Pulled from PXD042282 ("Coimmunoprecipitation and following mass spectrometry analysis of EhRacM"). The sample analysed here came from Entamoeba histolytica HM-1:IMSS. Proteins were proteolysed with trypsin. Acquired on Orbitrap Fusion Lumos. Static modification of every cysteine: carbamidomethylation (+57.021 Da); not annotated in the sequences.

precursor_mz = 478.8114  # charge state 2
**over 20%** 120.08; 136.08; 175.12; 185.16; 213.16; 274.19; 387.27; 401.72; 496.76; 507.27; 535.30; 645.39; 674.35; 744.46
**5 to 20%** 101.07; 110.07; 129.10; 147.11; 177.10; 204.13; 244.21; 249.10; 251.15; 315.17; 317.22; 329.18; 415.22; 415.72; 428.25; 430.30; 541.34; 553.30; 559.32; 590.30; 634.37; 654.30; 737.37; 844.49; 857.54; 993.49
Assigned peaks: y1 +K (147.11); y2 +G (204.13); y3 +I (317.22); y4 +L (430.30); y6 +SQ (645.39); y7 +V (744.46); y8 +L (857.54); b2 +VL (213.16); y1-H2O (129.10); y5-NH3 (541.34); a2 (185.16); VSQ internal (315.17); SQL internal (329.18); LVSQ internal (428.25); immonium Q (101.07)
Assignment: VLVSQLIGK (prob. 0.99)
Chemical formula: C44H81N11O12; Monoisotopic mass: 955.6066 Da; Residues whose order the peaks leave open: S4-Q5
Probably mixed in: LHVNAVFM[Oxidation]GFQR/3 at m/z 478.92, with y1 (175.12); b2 (251.15); y4 (507.27); b5 (535.30); b6 (634.37); y5 (654.30)